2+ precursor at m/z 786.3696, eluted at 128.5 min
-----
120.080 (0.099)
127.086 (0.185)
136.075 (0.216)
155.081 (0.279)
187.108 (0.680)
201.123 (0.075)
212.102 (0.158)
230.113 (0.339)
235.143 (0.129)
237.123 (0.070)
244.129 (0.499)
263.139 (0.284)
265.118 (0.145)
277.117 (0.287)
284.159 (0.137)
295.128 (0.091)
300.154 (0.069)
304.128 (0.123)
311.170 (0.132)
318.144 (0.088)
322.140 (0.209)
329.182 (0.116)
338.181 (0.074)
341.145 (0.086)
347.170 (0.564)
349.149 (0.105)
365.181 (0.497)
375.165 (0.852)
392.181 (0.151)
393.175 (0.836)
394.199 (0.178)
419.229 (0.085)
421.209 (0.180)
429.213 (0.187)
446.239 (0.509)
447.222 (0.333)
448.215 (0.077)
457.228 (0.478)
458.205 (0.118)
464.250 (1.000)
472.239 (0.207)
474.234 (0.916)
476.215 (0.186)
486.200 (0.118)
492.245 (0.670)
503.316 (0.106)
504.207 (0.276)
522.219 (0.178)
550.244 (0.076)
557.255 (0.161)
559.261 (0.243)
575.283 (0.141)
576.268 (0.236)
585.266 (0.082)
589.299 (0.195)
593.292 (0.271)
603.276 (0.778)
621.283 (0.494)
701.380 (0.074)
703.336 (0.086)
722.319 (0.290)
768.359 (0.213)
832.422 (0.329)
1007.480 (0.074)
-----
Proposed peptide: YGTPGYTPSGSFIGPA
Est. probability: 0.85
Alternative assignments: another sequence or form [0.15]
Theoretical neutral mass: 1570.7304 Da; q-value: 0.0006; Protein match: Collagen-binding protein (APY09_03360, A0A0V8RZP8); Taxon: Schaalia odontolytica; Precursor neutral mass: 1570.725 Da; Cleavage: one end was not made by the enzyme; Residues whose order the peaks leave open: Y1-T3, P4-G5, Y6-T7, P8-I13, P15-A16
Assigned peaks: 120.080 is imm F | 136.075 is imm Y | 187.108 is y2 | 244.129 is y3 | 304.128 is b3-H2O | 322.140 is b3 | 458.205 is b5-H2O | 476.215 is b5 | 722.319 is b7-H2O | 832.422 is y9

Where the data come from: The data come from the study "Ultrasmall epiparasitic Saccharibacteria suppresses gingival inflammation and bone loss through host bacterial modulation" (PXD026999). The analysed material came from Schaalia odontolytica. Sample details: material: cell wall; medium: brain heart infusion (BHI) broth; time: 24 h growth; extract: mutanolysin-released cell wall proteins. Proteolysis was carried out with trypsin. Instrument: Orbitrap Fusion.